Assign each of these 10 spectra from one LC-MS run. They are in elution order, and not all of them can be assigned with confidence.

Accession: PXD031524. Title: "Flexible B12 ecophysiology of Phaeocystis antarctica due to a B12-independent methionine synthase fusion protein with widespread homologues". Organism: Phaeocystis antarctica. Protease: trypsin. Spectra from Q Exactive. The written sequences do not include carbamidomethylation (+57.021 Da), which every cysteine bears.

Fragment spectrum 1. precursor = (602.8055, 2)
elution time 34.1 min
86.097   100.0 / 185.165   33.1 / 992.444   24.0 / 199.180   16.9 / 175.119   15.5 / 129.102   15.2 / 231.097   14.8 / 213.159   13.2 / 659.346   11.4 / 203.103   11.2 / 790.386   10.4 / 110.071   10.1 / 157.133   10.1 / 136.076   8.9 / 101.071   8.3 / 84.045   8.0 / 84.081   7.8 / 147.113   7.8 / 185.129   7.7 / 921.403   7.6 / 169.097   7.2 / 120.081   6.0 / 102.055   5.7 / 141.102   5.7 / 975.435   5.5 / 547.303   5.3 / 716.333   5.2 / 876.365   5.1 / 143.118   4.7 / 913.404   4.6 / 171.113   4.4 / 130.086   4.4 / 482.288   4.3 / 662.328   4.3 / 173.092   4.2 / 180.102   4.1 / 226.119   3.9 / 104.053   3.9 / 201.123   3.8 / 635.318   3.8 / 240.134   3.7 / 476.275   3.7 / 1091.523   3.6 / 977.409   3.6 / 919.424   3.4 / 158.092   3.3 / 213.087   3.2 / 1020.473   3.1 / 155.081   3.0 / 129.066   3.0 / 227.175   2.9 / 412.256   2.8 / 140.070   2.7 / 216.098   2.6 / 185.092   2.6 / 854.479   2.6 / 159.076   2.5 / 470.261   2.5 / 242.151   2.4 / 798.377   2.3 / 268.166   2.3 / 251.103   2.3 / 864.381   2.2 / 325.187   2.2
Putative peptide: unknown
Neutral mass: 1203.596 Da

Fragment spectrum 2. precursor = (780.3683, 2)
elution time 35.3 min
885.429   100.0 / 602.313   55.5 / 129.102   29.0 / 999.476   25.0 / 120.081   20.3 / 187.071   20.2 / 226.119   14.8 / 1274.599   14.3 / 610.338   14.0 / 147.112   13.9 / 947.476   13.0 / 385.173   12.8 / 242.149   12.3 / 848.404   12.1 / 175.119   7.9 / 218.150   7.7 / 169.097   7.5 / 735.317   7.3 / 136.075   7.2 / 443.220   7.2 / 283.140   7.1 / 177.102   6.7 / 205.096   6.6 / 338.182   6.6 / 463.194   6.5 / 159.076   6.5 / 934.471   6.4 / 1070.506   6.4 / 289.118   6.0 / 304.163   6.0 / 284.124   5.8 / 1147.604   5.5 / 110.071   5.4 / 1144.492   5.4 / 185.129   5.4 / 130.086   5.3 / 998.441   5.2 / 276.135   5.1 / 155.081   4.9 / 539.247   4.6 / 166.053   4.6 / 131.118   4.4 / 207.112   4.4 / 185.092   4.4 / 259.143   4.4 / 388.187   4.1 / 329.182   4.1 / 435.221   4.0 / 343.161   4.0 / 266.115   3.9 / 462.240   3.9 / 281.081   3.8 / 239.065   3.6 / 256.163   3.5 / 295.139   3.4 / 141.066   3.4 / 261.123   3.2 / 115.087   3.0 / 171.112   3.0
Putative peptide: no reliable match
Neutral mass: 1558.722 Da

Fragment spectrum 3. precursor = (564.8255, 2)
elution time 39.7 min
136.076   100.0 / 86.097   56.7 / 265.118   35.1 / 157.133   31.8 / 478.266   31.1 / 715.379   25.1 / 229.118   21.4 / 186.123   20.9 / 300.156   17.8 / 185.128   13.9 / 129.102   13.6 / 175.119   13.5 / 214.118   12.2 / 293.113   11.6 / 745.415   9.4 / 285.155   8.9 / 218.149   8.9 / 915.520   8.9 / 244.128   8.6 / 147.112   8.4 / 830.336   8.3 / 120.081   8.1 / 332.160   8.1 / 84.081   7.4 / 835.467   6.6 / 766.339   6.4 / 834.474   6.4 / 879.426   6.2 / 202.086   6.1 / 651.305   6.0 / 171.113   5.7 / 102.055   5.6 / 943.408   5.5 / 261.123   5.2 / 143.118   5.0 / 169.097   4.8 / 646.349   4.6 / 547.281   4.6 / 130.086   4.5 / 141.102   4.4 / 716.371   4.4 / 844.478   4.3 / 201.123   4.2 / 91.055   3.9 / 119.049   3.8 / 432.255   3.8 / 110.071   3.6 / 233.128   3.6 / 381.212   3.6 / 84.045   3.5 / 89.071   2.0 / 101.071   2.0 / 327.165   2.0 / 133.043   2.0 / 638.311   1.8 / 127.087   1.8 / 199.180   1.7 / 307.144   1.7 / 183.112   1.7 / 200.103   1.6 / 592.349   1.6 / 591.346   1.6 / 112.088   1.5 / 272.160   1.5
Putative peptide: unknown
Neutral mass: 1127.636 Da

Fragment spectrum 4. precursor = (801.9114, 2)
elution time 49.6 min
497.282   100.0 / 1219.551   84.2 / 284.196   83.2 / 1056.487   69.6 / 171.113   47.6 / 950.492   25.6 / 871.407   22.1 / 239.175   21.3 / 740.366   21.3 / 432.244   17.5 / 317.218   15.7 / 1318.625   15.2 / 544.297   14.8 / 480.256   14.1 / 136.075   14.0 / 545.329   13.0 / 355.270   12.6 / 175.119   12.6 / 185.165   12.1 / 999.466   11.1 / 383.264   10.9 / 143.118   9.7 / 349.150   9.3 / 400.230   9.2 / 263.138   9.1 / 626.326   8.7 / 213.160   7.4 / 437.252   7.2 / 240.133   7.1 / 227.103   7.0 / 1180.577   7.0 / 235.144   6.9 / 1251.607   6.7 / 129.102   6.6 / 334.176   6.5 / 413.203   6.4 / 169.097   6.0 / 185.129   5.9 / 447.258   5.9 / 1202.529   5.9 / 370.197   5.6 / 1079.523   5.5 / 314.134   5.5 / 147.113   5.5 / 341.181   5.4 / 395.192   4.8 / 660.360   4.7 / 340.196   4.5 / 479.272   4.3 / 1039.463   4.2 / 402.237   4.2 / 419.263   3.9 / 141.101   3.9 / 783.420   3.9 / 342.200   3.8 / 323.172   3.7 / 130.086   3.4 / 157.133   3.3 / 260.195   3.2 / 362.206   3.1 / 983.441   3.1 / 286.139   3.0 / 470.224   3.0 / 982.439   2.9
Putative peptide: unidentified
Neutral mass: 1601.808 Da
A peptide near this m/z would explain some peaks: VALVYGQMNEPPGAR (2+, m/z 801.40): b2+ 171.113, y1+ 175.119, b3+ 284.196, b4+ 383.264, y4+ 400.230, y5+ 497.282, y6+ 626.326, y7+ 740.366, y8+ 871.407, y9+ 999.466, y10+ 1056.487, y11+ 1219.551, y12+ 1318.625

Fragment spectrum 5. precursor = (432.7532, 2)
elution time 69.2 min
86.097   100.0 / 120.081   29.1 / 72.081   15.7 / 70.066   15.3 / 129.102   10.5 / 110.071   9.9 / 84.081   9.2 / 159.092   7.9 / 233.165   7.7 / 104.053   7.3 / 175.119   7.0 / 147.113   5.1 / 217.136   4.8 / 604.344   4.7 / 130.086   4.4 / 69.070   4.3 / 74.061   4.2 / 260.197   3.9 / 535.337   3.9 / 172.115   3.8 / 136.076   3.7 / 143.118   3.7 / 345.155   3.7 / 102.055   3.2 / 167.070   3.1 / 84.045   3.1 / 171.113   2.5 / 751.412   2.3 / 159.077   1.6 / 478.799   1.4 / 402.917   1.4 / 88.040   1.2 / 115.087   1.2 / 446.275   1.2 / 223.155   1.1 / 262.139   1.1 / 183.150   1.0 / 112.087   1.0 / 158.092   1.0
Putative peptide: IFSAWLK
Estimated confidence: probable, 85%
Lower-ranked matches: none of these (outside chance, 15%)
Share of listed intensity explained: 64%
Bonds covered: 5 of 6
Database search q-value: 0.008
Neutral mass: 863.492 Da
Peak annotations:
- 84.081: imm(K-NH3)
- 86.097: imm(L/I)
- 120.081: imm(F)
- 129.102: y1-H2O+
- 130.086: y1-NH3+
- 147.113: y1+
- 159.077: internal SA
- 159.092: imm(W)
- 233.165: a2+
- 260.197: y2+
- 345.155: internal SAW
- 446.275: y3+
- 604.344: y5+
- 751.412: y6+

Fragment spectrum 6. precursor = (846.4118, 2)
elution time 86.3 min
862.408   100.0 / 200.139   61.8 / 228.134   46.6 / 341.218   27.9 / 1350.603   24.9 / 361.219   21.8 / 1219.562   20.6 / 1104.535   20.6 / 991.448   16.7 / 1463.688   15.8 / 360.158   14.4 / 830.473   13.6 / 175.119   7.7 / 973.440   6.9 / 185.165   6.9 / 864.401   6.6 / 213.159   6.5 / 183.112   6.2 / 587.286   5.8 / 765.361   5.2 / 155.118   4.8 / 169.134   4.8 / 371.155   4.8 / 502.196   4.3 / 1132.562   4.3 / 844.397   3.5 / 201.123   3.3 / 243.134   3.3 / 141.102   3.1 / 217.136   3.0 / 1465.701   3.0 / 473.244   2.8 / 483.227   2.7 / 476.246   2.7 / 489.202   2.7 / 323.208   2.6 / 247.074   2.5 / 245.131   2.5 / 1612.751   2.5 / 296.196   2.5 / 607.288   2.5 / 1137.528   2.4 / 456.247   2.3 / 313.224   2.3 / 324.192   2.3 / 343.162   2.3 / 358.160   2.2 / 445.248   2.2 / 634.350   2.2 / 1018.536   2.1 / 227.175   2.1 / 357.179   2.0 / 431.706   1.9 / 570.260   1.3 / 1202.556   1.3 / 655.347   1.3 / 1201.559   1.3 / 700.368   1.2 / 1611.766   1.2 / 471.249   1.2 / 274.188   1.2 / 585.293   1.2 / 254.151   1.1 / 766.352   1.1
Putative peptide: not identified
Neutral mass: 1690.809 Da
A peptide near this m/z would explain some peaks: NILMDLEPGTMDSVR (2+, m/z 845.91): y1+ 175.119, b2+ 228.134, y2+ 274.188, b3+ 341.218, y3+ 361.219, y4+ 476.246, b5+ 587.286, y5+ 607.288, b6+ 700.368, y7+ 765.361, y8+ 862.408, y9+ 991.448, y10+ 1104.535, y11+ 1219.562, y12+ 1350.603, y13+ 1463.688

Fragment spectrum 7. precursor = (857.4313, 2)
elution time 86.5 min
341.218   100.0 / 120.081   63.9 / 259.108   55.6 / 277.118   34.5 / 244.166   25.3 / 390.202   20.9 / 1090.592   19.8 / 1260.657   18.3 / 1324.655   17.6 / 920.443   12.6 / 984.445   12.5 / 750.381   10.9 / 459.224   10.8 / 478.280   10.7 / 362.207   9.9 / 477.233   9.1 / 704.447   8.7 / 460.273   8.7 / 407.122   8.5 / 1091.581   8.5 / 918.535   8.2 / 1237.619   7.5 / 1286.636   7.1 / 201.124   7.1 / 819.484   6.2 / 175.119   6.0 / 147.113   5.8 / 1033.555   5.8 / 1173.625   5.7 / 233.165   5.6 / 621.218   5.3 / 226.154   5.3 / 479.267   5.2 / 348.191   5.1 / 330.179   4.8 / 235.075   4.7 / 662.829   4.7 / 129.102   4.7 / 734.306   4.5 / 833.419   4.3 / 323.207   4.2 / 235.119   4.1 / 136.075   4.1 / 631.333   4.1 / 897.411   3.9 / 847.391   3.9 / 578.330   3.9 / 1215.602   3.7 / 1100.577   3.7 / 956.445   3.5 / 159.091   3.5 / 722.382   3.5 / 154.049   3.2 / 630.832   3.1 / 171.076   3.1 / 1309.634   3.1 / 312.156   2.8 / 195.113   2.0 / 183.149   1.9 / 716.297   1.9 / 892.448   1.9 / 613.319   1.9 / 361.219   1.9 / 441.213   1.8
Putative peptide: none found
Neutral mass: 1712.848 Da

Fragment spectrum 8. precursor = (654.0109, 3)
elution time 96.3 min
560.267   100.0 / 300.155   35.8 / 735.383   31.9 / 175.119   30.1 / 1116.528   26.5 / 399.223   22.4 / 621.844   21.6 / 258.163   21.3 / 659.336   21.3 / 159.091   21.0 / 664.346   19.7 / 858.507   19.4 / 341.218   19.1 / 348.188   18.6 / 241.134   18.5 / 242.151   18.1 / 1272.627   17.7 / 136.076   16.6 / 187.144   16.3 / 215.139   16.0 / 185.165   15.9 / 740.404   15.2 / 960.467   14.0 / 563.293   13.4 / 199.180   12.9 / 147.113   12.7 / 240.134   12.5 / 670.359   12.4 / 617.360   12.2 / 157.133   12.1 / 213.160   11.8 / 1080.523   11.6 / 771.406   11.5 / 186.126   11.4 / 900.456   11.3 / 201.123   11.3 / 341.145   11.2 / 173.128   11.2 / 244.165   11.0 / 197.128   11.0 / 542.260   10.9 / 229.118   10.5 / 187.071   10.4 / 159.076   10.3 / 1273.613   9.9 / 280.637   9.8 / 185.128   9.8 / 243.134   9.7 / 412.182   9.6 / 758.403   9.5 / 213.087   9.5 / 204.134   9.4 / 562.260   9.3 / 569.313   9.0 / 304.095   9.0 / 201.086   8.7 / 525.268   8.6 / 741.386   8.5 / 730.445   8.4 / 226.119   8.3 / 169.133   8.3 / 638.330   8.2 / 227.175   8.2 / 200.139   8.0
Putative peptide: none found
Neutral mass: 1959.011 Da

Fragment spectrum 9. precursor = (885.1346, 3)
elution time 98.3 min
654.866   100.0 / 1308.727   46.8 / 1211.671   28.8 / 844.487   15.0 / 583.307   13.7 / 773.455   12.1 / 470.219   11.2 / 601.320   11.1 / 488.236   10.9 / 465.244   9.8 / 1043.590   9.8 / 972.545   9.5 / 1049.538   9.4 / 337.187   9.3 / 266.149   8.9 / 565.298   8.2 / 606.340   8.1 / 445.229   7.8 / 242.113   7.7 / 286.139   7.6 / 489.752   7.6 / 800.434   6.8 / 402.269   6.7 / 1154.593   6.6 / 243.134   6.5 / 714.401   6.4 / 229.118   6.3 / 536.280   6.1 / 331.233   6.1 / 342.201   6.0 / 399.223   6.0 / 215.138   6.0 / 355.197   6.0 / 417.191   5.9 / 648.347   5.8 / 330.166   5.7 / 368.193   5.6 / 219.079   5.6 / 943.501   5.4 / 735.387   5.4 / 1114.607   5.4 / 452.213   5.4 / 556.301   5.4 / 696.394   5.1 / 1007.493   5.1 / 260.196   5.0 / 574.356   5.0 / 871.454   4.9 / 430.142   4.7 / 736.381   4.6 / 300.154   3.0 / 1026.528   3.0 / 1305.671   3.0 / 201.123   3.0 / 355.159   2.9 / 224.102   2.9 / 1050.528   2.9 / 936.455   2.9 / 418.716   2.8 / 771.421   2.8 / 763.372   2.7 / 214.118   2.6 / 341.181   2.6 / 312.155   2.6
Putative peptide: unassigned
Neutral mass: 2652.382 Da

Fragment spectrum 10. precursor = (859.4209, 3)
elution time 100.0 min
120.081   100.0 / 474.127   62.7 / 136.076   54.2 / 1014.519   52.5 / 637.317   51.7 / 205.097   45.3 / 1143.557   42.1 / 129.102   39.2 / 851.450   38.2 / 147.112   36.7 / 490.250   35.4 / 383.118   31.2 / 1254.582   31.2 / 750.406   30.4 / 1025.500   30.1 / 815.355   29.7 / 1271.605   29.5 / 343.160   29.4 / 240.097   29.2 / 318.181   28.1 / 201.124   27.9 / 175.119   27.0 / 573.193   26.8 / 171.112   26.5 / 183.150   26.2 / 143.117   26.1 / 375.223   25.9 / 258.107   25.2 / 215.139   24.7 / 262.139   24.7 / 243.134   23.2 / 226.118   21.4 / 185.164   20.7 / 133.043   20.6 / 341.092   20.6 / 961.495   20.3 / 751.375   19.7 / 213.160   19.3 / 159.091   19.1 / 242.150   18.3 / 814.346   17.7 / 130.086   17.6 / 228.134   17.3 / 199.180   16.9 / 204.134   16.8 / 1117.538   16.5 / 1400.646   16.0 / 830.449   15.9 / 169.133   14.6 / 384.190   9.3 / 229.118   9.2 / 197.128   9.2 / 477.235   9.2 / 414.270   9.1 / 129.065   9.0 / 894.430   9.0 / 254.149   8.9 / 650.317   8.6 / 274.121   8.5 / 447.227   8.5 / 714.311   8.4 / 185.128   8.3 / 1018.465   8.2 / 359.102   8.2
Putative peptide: unassigned
Neutral mass: 2575.241 Da